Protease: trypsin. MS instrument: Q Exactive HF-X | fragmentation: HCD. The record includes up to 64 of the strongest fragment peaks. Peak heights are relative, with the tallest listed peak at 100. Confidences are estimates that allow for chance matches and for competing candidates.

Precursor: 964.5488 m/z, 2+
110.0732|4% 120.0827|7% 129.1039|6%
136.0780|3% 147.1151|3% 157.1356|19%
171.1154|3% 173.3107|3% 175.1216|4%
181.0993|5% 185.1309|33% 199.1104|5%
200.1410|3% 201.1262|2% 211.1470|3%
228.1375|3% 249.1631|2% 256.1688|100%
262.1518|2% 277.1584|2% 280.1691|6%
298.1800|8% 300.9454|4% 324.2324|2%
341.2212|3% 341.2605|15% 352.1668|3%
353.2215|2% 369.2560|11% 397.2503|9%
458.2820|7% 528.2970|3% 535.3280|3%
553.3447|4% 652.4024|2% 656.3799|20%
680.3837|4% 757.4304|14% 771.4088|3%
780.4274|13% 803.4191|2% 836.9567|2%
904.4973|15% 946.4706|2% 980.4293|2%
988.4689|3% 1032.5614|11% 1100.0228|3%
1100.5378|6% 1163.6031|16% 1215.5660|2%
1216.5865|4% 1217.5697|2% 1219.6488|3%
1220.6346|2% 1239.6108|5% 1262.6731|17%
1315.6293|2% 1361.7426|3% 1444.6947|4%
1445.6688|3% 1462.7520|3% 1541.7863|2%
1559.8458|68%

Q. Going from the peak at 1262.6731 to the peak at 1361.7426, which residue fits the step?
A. They sit 99.0695 apart, and that matches valine (V) (residue mass 99.0684).

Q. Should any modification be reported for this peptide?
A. No, nothing to report.

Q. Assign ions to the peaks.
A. 120.0827 -> F immonium, 157.1356 -> a2, 171.1154 -> int PT-CO, 175.1216 -> y1, 181.0993 -> int PT-H2O, 185.1309 -> b2, 199.1104 -> int PT, 201.1262 -> int TV, 211.1470 -> int IP, 256.1688 -> b3, 262.1518 -> y2, 280.1691 -> int PTV-H2O, 298.1800 -> int PTV, 341.2605 -> a4, 369.2560 -> b4, 397.2503 -> int PTVV, 458.2820 -> y4, 656.3799 -> y6, 757.4304 -> y7, 780.4274 -> y14++, 904.4973 -> y8, 1032.5614 -> y9, 1163.6031 -> y10, 1262.6731 -> y11, 1361.7426 -> y12, 1559.8458 -> y14

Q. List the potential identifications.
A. AIAIPTVVMQFTPTPVSR (confidence 99%)

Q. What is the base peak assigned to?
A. m/z 256.1688 = b3; the first 3 residues (AIA), charge 1+.

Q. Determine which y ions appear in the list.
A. y1, y2, y4, y6, y7, y8, y9, y10, y11, y12 and y14.

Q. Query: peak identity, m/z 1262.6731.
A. m/z 1262.6731 corresponds to y11, i.e. the last 11 residues (VMQFTPTPVSR), charge 1+.